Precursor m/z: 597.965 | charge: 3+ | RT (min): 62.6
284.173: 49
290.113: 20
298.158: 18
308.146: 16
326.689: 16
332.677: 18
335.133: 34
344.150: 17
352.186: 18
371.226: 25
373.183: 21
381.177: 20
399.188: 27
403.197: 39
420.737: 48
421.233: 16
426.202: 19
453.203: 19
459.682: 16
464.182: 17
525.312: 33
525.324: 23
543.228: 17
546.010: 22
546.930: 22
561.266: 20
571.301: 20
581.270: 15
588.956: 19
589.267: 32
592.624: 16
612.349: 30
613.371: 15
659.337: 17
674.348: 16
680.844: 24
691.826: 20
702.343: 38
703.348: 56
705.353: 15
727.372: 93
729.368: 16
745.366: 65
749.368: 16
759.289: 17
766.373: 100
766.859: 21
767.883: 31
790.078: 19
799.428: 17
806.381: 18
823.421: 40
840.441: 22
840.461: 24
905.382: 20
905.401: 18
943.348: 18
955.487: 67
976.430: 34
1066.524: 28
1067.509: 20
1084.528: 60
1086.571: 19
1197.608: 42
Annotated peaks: 766.373 (y13(2+)), 727.372 (y6), 955.487 (y8), 1084.528 (y9), 420.737 (y7(2+)), 1197.608 (y10), 823.421 (y7-17), 335.133 (internal GNY), 525.312 (y4), 612.349 (y5), 1066.524 (y9-18), 371.226 (y3-17), 680.844 (y11(2+)), 840.461 (y7), 766.859 (b13(2+)), 1067.509 (y9-17)
Leading candidate: FLGNYIEDIDSHQLK
Confidence: 0.90
Lower-ranked matches: nothing close
Backbone bonds with an ion: 10 of 14; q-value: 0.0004; Observed mass: 1790.873 Da; Order not shown by the fragments: F1-L2, G3-N4, H12-Q13, L14-K15

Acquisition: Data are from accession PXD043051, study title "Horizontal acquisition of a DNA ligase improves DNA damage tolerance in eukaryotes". Sample: Adineta vaga. Sample details: material: whole animal soluble protein extract. Digestion enzyme: trypsin. Instrument | timsTOF Pro.